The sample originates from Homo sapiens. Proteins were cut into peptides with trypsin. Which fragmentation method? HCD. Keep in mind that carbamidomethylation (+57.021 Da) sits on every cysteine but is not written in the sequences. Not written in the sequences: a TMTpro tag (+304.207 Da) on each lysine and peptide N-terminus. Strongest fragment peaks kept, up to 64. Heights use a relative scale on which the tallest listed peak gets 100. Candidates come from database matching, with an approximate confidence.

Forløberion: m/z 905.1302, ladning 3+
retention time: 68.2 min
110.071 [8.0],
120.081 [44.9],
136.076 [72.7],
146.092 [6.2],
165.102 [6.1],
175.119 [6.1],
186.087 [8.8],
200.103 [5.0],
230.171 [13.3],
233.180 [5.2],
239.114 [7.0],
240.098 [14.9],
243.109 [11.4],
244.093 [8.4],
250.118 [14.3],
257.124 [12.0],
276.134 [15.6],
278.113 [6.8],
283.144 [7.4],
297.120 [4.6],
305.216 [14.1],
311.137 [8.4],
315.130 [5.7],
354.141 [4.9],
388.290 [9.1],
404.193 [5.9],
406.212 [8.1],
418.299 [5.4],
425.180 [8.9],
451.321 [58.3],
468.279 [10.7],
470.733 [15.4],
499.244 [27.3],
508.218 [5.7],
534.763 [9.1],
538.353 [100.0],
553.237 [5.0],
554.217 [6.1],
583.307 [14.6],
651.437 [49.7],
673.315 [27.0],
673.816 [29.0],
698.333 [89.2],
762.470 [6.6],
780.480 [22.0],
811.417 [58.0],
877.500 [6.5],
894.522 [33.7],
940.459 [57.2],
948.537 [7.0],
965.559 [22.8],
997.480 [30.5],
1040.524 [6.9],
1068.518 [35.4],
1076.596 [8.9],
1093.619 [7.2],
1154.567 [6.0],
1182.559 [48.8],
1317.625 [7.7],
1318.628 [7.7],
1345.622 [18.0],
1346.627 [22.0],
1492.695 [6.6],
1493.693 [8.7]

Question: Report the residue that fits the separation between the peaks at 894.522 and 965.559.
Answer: Difference 71.037, in line with alanine (A) (residue mass 71.037).

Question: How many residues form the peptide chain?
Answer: Its length is 18 residues.

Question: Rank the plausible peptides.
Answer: {"YDDIEGANYFQQANELSK": "99%"}

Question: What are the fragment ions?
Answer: immonium F at 120.081, immonium Y at 136.076, internal-AN at 186.087, internal-QA at 200.103, internal-GAN at 243.109, internal-NE at 244.093, internal-NY-CO at 250.118, internal-QQ at 257.124, internal-FQ at 276.134, internal-NY at 278.113, internal-YF-CO at 283.144, internal-ANE-H2O at 297.120, cleaved tag at 305.216, internal-YF at 311.137, internal-ANE at 315.130, internal-FQQ at 404.193, internal-NYF at 425.180, y1 at 451.321, b1 at 468.279, y2 at 538.353, b2 at 583.307, y3 at 651.437, b3 at 698.333, y4-H2O at 762.470, y4 at 780.480, b4 at 811.417, y5-NH3 at 877.500, y5 at 894.522, b5 at 940.459, y6-NH3 at 948.537, y6 at 965.559, b6 at 997.480, a7 at 1040.524, b7 at 1068.518, y7-NH3 at 1076.596, y7 at 1093.619, a8 at 1154.567, b8 at 1182.559, a9 at 1317.625, a9 iso1 at 1318.628, b9 at 1345.622, b9 iso1 at 1346.627, b10 at 1492.695, b10 iso1 at 1493.693

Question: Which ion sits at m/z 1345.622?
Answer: m/z 1345.622 is assigned as b9, that is, the first 9 residues (YDDIEGANY), charge 1+.